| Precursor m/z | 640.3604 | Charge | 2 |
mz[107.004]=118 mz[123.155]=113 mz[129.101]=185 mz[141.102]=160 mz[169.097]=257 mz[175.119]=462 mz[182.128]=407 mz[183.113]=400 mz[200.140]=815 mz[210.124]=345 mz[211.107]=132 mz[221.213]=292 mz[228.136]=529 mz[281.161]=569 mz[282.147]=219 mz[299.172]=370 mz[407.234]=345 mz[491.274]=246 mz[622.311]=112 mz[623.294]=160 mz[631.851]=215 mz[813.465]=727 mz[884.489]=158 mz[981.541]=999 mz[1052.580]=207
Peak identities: 813.465 = y8, 407.234 = y8²⁺, 884.489 = y9, 981.541 = y10, 491.274 = y10²⁺, 1052.580 = y11, 228.136 = b2, 299.172 = b3, 129.101 = y1-H2O, 210.124 = b2-H2O, 211.107 = b2-NH3, 281.161 = b3-H2O, 282.147 = b3-NH3, 200.140 = a2, 631.851 = parent-NH3²⁺, 141.102 = internal AP-CO, 169.097 = internal AP
Candidates, best first:
* QVAPAPSRPATGK: very likely
Elemental formula: C55H94N18O17 | Precursor mass error: +1.4 ppm | Backbone bonds with an ion: 4 of 12 | From protein: DNA-directed DNA polymerase (dnaX, A0A0H2ZNH8) | Position in protein: 390-402 | Protein's organism: Streptococcus pneumoniae | Neutral mass: 1278.706 Da | Order not fixed by the main ion series: Q1-V2, P6-K13

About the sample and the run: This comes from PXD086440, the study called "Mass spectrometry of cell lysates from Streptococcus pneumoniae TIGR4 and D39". Organisms in this study: Streptococcus pneumoniae TIGR4 and Streptococcus pneumoniae D39. Conditions of this sample: strain: TIGR4; genotype: wild type; material: cell lysate; extract: size-exclusion fractions 4-5, >10 kDa, SDS-PAGE band. Enzyme used for proteolysis: trypsin. Source instrument: Q Exactive HF.